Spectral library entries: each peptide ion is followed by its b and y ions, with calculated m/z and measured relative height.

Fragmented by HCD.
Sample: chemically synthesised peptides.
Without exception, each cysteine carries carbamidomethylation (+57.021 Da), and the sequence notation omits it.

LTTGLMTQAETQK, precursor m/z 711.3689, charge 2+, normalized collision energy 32
147.113 , 0.10 = y1
215.139 , 0.28 = b2
275.171 , 0.08 = y2
373.208 , 0.19 = b4
376.219 , 0.33 = y3
403.206 , 0.05 = y7++
468.726 , 0.03 = y8++
505.262 , 0.19 = y4
525.268 , 0.02 = y9++
576.299 , 0.39 = y5
604.303 , 0.03 = y11++
617.333 , 0.03 = b6
704.357 , 0.24 = y6
805.405 , 0.88 = y7
846.439 , 0.01 = b8
917.476 , 0.02 = b9
936.445 , 1.00 = y8
1049.530 , 0.20 = y9
1106.551 , 0.42 = y10
1207.599 , 0.45 = y11
1308.646 , 0.07 = y12

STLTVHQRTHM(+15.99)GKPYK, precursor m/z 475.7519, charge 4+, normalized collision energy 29
147.113 , 0.05 = y1
189.087 , 0.23 = b2
310.176 , 0.01 = y2
370.194 , 0.01 = y6++
407.229 , 0.05 = y3
466.907 , 0.15 = y11+++
499.930 , 0.14 = y12+++
533.612 , 0.51 = y13+++
567.298 , 0.03 = y9++
571.307 , 1.00 = y14+++
581.310 , 0.02 = b10++
585.298 , 0.02 = b15+++
592.345 , 0.01 = y5
604.989 , 0.15 = y15+++
631.327 , 0.11 = y10++
699.857 , 0.20 = y11++
739.381 , 0.02 = y6
749.391 , 0.09 = y12++
799.915 , 0.07 = y13++

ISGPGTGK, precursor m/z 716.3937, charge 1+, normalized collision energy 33
204.134 , 0.14 = y2
258.145 , 0.05 = b3
305.182 , 0.24 = y3
362.203 , 0.08 = y4
459.256 , 0.80 = y5
513.267 , 0.09 = b6
516.278 , 1.00 = y6
603.310 , 0.64 = y7

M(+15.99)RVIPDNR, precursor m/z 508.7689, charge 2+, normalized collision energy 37
175.119 , 0.15 = y1
289.162 , 1.00 = y2
403.212 , 0.02 = b3
435.251 , 0.03 = y7++
501.242 , 0.17 = y4
516.296 , 0.05 = b4
614.326 , 0.06 = y5
713.394 , 0.09 = y6
728.376 , 0.13 = b6

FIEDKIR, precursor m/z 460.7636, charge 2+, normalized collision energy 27
175.119 , 0.05 = y1
261.160 , 0.19 = b2
288.203 , 0.03 = y2
330.687 , 0.06 = y5++
387.229 , 0.23 = y6++
390.202 , 0.02 = b3
416.298 , 0.13 = y3
505.229 , 0.01 = b4
531.325 , 0.18 = y4
660.367 , 1.00 = y5
773.452 , 0.10 = y6

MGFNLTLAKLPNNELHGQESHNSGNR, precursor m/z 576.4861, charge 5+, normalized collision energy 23
189.069 , 0.45 = b2
336.138 , 0.15 = b3
342.662 , 0.06 = y6++
386.178 , 0.30 = y7++
408.182 , 0.18 = y11+++
433.215 , 0.15 = y4
445.876 , 0.18 = y12+++
450.181 , 0.06 = b4
543.240 , 0.24 = y10++
545.310 , 0.03 = b10++
547.258 , 0.24 = y5
563.265 , 0.15 = b5
597.270 , 1.00 = y16+++
611.769 , 0.42 = y11++
634.965 , 0.33 = y17+++
664.312 , 0.03 = b6
668.311 , 0.21 = y12++
677.663 , 0.27 = y18+++
701.342 , 0.52 = y19+++
703.358 , 0.03 = b19+++
739.037 , 0.45 = y20+++
772.401 , 0.09 = b14++
772.719 , 0.85 = y21+++
810.414 , 0.21 = y22+++
848.433 , 0.18 = b8
895.402 , 0.15 = y16++
951.944 , 0.03 = y17++
976.528 , 0.03 = b9

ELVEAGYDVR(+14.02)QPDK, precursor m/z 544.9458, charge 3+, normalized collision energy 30
147.113 , 0.09 = y1
243.134 , 0.19 = b2
262.140 , 0.01 = y2
342.202 , 0.02 = b3
359.193 , 0.11 = y3
378.722 , 0.21 = y6++
436.235 , 0.07 = y7++
487.251 , 0.02 = y4
517.767 , 0.09 = y8++
546.278 , 0.62 = y9++
573.793 , 0.01 = b10++
581.796 , 1.00 = y10++
637.822 , 0.24 = b11++
646.318 , 0.96 = y11++
657.368 , 0.08 = y5
695.852 , 0.57 = y12++
752.394 , 0.02 = y13++
756.436 , 0.12 = y6
762.367 , 0.01 = b7
871.463 , 0.11 = y7
1034.526 , 0.03 = y8
1091.548 , 0.07 = y9
1162.585 , 0.06 = y10